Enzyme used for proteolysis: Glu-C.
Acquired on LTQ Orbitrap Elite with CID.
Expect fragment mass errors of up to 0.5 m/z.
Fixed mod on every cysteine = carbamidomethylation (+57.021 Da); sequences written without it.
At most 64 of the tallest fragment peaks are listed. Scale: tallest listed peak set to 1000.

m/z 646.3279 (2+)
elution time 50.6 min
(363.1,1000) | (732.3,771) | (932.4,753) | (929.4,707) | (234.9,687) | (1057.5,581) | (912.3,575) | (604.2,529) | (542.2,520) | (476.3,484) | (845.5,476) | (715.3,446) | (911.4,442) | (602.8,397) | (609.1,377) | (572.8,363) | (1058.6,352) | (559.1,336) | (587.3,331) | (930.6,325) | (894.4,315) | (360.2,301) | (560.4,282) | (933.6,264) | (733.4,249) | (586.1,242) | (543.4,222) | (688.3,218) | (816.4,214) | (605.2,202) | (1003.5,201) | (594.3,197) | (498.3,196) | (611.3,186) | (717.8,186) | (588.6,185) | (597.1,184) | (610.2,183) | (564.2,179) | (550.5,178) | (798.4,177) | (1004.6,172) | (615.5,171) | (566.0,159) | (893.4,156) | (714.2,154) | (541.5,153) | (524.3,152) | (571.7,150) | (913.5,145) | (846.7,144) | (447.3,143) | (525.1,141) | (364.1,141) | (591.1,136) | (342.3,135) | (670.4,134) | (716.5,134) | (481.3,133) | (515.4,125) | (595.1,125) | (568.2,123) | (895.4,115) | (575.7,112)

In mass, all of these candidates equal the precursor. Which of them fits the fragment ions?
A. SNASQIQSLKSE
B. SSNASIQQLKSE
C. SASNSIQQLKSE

(B)

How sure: 99%
Peak annotations: y2+ at 234.9 | b4+ at 360.2 | y3+ at 363.1 | y3+ isotope at 364.1 | b5+ at 447.3 | y4+ at 476.3 | b6-H2O+ at 542.2 | b6-H2O+ isotope at 543.4 | y10++ at 559.1 | b11++ at 572.8 | y11++ at 602.8 | y5+ at 604.2 | y5+ isotope at 605.2 | b7-H2O+ at 670.4 | b7+ at 688.3 | y6+ at 732.3 | y6+ isotope at 733.4 | b8-H2O+ at 798.4 | b8+ at 816.4 | y7+ at 845.5 | y7+ isotope at 846.7 | b9-H2O+ at 911.4 | b9+ at 929.4 | b9+ isotope at 930.6 | y8+ at 932.4 | y9+ at 1003.5 | b10+ at 1057.5 | b10+ isotope at 1058.6